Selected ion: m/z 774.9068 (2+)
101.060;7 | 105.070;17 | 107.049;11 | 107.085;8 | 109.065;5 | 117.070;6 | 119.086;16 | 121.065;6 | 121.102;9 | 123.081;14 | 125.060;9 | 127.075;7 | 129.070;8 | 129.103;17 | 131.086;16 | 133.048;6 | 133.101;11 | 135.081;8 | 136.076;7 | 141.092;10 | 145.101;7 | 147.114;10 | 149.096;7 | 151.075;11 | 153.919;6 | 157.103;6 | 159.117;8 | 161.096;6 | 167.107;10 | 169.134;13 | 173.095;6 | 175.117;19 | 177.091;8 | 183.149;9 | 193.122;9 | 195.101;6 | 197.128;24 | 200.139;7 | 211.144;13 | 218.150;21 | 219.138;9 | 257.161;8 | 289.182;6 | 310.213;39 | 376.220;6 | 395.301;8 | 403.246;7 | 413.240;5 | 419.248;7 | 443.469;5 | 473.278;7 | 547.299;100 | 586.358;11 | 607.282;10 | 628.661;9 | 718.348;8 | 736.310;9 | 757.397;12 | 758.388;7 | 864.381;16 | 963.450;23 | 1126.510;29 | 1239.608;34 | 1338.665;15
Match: IPVLYVQEGNW[Dioxidation]AK
Conf.: highly likely, 85%
Modified residues: dioxidation on W11 | Molecular formula: C72H109N17O21 | Precursor error: +0.4 ppm | Matched intensity: 34% | Backbone bonds with an ion: 8 of 12 | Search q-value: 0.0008 | Source protein: Mitochondrial inner membrane m-AAA protease component YTA12 (YTA12, P40341) | Position in protein: 281-293
Fragment matches: y1-H2O at 129.103 | immonium Y at 136.076 | y1 at 147.114 | a2 at 183.149 | y2-H2O at 200.139 | b2 at 211.144 | y2 at 218.150 | b3 at 310.213 | internal-VLY at 376.220 | internal-PVLY at 473.278 | b5 at 586.358 | y5 at 607.282 | y7 at 864.381 | y8 at 963.450 | y9 at 1126.510 | y10 at 1239.608 | y11 at 1338.665

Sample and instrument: Origin (species): Saccharomyces cerevisiae. The sample: material: mitochondria. Peptides were produced with trypsin as the protease. Which instrument? Orbitrap Exploris 480.